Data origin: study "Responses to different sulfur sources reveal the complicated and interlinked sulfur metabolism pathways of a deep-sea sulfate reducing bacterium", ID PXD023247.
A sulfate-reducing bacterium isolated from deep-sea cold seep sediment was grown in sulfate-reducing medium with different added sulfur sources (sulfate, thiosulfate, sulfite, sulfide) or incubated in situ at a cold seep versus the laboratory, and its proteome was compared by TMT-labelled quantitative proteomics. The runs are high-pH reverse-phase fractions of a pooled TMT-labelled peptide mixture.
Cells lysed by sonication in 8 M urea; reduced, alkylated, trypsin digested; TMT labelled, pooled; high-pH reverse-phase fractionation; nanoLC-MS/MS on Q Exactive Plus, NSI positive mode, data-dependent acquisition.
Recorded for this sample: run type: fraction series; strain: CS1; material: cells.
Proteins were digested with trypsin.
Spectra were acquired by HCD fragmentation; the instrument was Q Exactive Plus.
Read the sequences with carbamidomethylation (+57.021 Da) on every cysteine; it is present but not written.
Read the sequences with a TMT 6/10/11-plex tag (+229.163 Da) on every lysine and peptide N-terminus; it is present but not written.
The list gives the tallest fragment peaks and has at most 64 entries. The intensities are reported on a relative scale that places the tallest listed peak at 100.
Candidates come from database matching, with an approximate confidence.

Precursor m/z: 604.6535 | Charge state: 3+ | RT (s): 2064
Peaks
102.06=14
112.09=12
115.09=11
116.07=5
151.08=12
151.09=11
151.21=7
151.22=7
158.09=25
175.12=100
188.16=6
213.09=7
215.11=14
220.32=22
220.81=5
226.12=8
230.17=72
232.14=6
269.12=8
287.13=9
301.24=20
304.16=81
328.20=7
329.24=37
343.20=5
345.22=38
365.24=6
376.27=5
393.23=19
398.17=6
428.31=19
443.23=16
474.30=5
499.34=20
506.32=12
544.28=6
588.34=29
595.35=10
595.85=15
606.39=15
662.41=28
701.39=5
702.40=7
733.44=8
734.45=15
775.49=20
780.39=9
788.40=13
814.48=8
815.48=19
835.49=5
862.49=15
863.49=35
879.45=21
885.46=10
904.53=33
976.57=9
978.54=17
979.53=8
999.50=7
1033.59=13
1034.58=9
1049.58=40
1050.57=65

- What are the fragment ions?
  y1 +R at 175.12; y5 at 544.28; y7 +PF at 788.40; y8 +P at 885.46; y8²⁺ at 443.23; y9 +N at 999.50; b2 +LM at 474.30; b3 +N at 588.34; y1-NH3 at 158.09; y3-H2O²⁺ at 151.08; y4-H2O²⁺ at 215.11; R-NH3 immonium at 112.09; cleaved tag at 230.17

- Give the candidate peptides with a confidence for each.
  - LMNPQNPPFPQGSR	0.99
Further peaks fit a co-eluting peptide: YLVQELGR, 2+, precursor 603.86. Ions: y2 at 232.14; y3 at 345.22; b2 at 506.32; y6 at 701.39; b4 at 733.44; y7 at 814.48; b5 at 862.49